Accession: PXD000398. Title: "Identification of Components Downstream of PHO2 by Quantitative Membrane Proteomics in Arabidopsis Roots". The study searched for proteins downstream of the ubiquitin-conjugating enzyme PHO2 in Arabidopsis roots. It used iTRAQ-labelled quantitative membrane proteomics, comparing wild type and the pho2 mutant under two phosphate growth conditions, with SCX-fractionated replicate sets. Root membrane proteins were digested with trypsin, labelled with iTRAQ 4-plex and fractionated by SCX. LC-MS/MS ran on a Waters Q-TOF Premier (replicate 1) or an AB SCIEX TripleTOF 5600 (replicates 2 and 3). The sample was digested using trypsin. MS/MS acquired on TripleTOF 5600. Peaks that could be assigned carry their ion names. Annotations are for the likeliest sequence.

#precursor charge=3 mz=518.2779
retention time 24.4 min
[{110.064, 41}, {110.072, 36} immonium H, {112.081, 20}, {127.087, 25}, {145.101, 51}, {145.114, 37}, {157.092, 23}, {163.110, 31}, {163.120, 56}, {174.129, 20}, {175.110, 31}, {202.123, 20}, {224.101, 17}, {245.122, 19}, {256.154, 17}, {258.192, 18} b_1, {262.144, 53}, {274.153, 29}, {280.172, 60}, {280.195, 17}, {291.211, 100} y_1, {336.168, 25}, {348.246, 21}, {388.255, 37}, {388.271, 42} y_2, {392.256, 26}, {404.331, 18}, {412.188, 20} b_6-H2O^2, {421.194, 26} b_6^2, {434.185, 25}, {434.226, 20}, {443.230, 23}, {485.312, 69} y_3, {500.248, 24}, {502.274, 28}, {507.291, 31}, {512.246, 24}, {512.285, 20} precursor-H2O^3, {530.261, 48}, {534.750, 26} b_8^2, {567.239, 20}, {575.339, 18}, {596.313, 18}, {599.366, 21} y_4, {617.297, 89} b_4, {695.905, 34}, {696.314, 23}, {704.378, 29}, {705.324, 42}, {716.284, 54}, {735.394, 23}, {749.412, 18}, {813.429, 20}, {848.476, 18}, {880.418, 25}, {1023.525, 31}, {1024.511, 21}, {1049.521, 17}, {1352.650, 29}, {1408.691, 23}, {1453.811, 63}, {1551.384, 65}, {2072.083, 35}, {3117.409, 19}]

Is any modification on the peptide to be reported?
Yes: an iTRAQ 4-plex tag on the N-terminus and an iTRAQ 4-plex tag on K11.

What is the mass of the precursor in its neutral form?
Neutral mass = 3 × (m/z − 1.00728) = 1551.812 Da.

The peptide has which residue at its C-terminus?
Lysine, symbol K.

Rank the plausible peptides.
[+144.1021]-IDEDHSLNPPK[+144.1021] 99%

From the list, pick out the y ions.
y1, y2, y3 and y4.